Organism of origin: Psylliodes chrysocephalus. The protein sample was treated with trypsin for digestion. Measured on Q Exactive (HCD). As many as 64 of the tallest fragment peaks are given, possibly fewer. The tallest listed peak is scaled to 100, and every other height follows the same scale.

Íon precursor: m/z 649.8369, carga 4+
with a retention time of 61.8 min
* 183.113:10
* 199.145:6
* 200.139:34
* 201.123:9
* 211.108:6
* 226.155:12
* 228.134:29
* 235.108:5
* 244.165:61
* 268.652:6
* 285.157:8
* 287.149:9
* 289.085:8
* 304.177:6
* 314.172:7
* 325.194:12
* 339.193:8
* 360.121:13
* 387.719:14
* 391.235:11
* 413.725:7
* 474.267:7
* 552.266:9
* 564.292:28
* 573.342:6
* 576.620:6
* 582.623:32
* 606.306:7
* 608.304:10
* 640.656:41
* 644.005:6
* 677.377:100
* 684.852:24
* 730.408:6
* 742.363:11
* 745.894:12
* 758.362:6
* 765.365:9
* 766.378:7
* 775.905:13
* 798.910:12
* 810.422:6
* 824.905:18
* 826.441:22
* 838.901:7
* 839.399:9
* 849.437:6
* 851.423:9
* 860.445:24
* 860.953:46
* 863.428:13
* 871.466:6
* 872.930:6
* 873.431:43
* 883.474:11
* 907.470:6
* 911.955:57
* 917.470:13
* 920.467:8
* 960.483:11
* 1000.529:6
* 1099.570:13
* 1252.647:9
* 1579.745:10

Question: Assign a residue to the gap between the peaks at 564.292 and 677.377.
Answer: Observed difference: 113.085. Matching residue: leucine or isoleucine (L/I). Residue mass: 113.084.

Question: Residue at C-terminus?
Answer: Lysine, symbol K.

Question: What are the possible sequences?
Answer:
* FRPYLPPEIDFRPETSPYFPK (99%)

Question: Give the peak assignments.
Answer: 677.377 b_5 | 244.165 y_2 | 911.955 y_15^2+ | 640.656 y_16^3+ | 564.292 b_4 | 684.852 y_11^2+ | 387.719 b_6^2+ | 863.428 y_14^2+ | 798.910 y_13^2+ | 226.155 y_2-18 | 742.363 y_12^2+ | 391.235 y_3 | 960.483 y_16^2+ | 608.304 y_15^3+ | 552.266 int. PPEID | 287.149 b_2-17 | 339.193 b_5^2+ | 606.306 b_10-17^2+ | 1000.529 b_8 | 304.177 b_2

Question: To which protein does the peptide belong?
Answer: Obscurin (PSYICH_LOCUS8494, A0A9P0GFX6), residues 3160 to 3180.

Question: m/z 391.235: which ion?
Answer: m/z: 391.235 | Ion: y_3 | Description: the last 3 residues (FPK), charge 1+

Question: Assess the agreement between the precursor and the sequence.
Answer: m/z (calc) = 649.8363; error = +0.9 ppm.